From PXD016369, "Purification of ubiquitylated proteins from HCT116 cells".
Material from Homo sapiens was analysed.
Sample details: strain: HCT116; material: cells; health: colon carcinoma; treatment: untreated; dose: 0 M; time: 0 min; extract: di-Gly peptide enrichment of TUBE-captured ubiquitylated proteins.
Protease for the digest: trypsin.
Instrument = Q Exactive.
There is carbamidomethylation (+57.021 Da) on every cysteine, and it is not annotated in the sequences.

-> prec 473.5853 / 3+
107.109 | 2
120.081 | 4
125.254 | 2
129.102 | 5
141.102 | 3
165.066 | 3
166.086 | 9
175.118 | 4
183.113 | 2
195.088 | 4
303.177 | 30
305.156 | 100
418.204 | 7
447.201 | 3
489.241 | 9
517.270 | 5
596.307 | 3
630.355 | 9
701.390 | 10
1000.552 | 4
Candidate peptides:
  ISAM[+15.9949]GK[+114.0429]ALVDQR | 99%
Monoisotopic mass: 1417.7347 Da; Mass error: -0.5 ppm; Share of listed intensity explained: 34%; Bond coverage: 7 of 11; Protein match: Trafficking protein particle complex subunit 2-like protein (TRAPPC2L, Q9UL33); Protein positions: 43-54; Protein's organism: Homo sapiens; Measured neutral mass: 1417.734 Da
Peak annotations: {"y1": 175.118, "y2": 303.177, "y3": 418.204, "y4": 517.270, "y5": 630.355, "y6": 701.390, "y8": 1000.552, "b2-H2O": 183.113, "int M[+15.9949]GK[+114.0429]": 447.201}